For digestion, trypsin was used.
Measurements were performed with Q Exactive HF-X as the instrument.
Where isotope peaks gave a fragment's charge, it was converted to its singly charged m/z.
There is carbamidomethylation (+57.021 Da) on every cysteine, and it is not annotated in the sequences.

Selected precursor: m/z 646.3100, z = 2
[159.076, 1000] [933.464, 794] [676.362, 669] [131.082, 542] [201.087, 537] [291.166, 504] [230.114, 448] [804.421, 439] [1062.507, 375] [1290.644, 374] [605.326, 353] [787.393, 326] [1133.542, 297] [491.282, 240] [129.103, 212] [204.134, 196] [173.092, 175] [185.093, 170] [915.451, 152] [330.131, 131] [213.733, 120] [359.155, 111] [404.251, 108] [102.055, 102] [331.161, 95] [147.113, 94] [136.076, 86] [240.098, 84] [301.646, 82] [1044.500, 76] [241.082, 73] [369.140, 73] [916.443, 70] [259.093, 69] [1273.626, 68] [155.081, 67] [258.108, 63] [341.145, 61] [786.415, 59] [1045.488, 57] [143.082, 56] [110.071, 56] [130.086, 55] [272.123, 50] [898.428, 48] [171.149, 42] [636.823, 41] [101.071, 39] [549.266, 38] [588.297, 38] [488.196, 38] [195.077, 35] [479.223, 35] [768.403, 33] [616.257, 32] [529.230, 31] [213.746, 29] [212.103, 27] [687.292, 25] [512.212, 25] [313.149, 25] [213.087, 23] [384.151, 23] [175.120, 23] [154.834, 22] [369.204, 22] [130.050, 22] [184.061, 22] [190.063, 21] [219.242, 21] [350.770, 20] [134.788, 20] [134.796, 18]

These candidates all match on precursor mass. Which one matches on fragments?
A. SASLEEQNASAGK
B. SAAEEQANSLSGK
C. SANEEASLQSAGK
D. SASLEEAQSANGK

B - SAAEEQANSLSGK. The counts of b and y ions that match are 4 for A, 17 for B, 4 for C and 4 for D.

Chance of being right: 0.99
Peak annotations: y1 at 147.113; y2 at 204.134; y3 at 291.166; y4 at 404.251; y5 at 491.282; y6 at 605.326; y7 at 676.362; y8 at 804.421; y9 at 933.464; y10 at 1062.507; y11 at 1133.542; b2 at 159.076; b3 at 230.114; b4 at 359.155; b5 at 488.196; b6 at 616.257; b7 at 687.292; y1-H2O at 129.103; y1-NH3 at 130.086; y6-NH3 at 588.297; y8-H2O at 786.415; y8-NH3 at 787.393; y9-H2O at 915.451; y9-NH3 at 916.443; y10-H2O at 1044.500; y10-NH3 at 1045.488; b3-H2O at 212.103; b4-H2O at 341.145; a2 at 131.082; a4 at 331.161; internal-AA at 143.082; internal-AE-CO at 173.092; internal-AE at 201.087; internal-EQ-H2O at 240.098; internal-EE-H2O at 241.082; internal-EQ at 258.108; internal-EE at 259.093; internal-AAE at 272.123; internal-AEE at 330.131; Q immonium at 101.071; E immonium at 102.055